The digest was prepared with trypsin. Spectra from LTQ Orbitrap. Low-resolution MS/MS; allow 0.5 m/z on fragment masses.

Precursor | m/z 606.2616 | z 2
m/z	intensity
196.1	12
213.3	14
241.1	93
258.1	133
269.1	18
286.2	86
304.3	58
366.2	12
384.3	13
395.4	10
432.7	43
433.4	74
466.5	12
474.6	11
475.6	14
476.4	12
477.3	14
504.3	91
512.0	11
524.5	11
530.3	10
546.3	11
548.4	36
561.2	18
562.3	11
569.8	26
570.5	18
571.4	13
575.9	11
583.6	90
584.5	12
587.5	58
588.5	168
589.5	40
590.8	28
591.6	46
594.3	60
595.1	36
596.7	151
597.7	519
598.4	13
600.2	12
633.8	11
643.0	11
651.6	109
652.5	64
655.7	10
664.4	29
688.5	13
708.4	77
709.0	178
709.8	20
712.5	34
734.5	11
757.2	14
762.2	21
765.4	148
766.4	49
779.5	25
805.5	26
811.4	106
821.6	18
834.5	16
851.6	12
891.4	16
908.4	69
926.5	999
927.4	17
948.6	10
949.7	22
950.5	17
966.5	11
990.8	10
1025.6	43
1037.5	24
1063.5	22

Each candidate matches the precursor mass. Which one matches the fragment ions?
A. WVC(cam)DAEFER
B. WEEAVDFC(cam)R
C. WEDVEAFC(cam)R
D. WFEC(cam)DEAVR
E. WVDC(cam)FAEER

Answer: E

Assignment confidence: very high
Explained peaks:
a2 258.1
b2 286.2
y2 304.3
y3 433.4
y4 504.3
precursor-H2O^2 597.7
y5 651.6
b5 708.4
b6 779.5
y6 811.4
y7 926.5
y7 isotope 927.4
y8 1025.6
b8 1037.5